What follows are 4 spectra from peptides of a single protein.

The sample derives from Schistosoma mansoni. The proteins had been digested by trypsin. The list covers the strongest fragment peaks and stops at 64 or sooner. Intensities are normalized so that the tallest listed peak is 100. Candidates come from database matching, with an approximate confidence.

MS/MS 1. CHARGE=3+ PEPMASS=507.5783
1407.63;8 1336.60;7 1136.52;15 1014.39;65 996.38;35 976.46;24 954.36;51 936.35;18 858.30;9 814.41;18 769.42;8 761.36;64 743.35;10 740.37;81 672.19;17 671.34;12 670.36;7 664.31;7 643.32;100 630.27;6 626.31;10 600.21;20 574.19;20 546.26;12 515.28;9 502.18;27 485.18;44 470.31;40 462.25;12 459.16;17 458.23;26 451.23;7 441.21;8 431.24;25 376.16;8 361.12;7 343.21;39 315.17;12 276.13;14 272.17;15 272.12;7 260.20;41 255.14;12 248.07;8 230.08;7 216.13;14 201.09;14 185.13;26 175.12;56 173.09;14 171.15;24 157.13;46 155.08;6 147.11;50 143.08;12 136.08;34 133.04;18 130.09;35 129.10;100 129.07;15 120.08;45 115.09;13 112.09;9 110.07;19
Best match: LAAEC(cam)SKPSDSDLK [confident]
Peak assignments: 147.11 y1, 260.20 y2, 462.25 y4, 664.31 y6, 761.36 y7, 1136.52 y10, 1336.60 y12, 1407.63 y13, 185.13 b2, 129.10 y1-H2O, 130.09 y1-NH3, 743.35 y7-H2O, 157.13 a2, 272.12 int(AAE), 361.12 int(AEC(cam)), 376.16 int(C(cam)SK), 502.18 int(PSDSD), 133.04 imm(C(cam))

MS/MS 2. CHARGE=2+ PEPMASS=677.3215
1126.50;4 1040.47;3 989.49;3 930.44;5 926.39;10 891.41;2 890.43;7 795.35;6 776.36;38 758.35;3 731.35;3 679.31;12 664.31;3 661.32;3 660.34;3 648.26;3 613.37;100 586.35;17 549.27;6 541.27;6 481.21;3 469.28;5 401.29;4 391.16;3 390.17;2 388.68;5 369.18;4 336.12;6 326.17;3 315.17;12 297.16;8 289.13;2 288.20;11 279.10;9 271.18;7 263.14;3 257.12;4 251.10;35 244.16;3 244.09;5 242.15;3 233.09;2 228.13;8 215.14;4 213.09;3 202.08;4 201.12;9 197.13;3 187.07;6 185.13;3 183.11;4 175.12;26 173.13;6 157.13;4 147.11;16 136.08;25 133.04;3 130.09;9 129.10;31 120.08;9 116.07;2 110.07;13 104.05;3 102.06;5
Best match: INSIMMDNC(cam)KK [confident]
Peak assignments: 147.11 y1, 664.31 y5, 795.35 y6, 926.39 y7, 1126.50 y9, 228.13 b2, 315.17 b3, 129.10 y1-H2O, 130.09 y1-NH3, 297.16 b3-H2O, 541.27 b5-H2O, 104.05 imm(M), 133.04 imm(C(cam))
Likely co-fragmented peptide: DYGENPPTSC(cam)SK, 2+, precursor 677.78. Ions: 279.10 b2, 336.12 b3, 481.21 y4, 679.31 y6, 776.36 y7

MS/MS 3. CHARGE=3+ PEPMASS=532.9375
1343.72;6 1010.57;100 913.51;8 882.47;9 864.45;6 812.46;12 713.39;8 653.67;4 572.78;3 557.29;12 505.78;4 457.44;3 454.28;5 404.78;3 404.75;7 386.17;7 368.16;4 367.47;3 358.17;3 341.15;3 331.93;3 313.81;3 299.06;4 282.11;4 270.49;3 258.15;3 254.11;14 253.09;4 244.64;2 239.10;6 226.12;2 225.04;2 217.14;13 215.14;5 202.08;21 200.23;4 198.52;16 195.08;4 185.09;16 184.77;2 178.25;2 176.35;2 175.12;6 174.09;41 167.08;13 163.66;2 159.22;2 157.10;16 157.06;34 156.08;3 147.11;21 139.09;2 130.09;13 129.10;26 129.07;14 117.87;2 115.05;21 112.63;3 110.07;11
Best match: NSPSSNPTVRPPSEK [confident]
Peak assignments: 147.11 y1, 557.29 y5, 713.39 y6, 812.46 y7, 913.51 y8, 1010.57 y9, 505.78 y9²⁺, 202.08 b2, 386.17 b4, 129.10 y1-H2O, 130.09 y1-NH3, 258.15 y2-H2O, 282.11 b3-NH3, 368.16 b4-H2O, 174.09 a2, 358.17 a4, 157.10 int(SP-CO), 167.08 int(SP-H2O), 185.09 int(SP), 454.28 int(PTVR)

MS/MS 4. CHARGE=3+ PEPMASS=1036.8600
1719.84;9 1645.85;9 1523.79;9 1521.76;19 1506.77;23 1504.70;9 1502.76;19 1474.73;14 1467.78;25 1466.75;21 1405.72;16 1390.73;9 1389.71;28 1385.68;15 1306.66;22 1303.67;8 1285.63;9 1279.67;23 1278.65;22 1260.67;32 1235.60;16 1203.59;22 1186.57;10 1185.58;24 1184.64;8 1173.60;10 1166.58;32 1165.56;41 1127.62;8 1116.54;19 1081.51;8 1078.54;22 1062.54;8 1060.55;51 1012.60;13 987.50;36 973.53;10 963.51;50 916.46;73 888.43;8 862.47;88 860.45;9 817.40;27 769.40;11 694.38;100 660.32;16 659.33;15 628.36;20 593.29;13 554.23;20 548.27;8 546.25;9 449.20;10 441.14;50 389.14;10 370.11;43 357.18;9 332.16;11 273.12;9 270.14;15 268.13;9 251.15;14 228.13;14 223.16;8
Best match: FFNHLSAVAESVTALGWLSDTPAPSTYVK [confident]
Peak assignments: 694.38 y6, 862.47 y8, 963.51 y9, 1078.54 y10, 1165.56 y11, 1278.65 y12, 1521.76 y14, 546.25 b4, 659.33 b5, 817.40 b7, 916.46 b8, 987.50 b9, 1116.54 b10, 1203.59 b11, 1474.73 b14, 1173.60 y23-NH3²⁺, 1185.58 b11-H2O, 1186.57 b11-NH3, 593.29 b11-H2O²⁺, 1285.63 b12-NH3, 1385.68 b13-H2O, 223.16 int(HL-CO), 251.15 int(HL), 270.14 int(TPA), 357.18 int(APST), 449.20 int(PSTY), 548.27 int(PSTYV)

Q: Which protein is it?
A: Adenylyl cyclase-associated protein (G4LVI8).

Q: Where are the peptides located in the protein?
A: LAAECSKPSDSDLK (89-102), FFNHLSAVAESVTALGWLSDTPAPSTYVK (127-155), NSPSSNPTVRPPSEK (304-318), INSIMMDNCKK (371-381).

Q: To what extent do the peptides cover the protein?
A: 69 of its 478 residues (14%).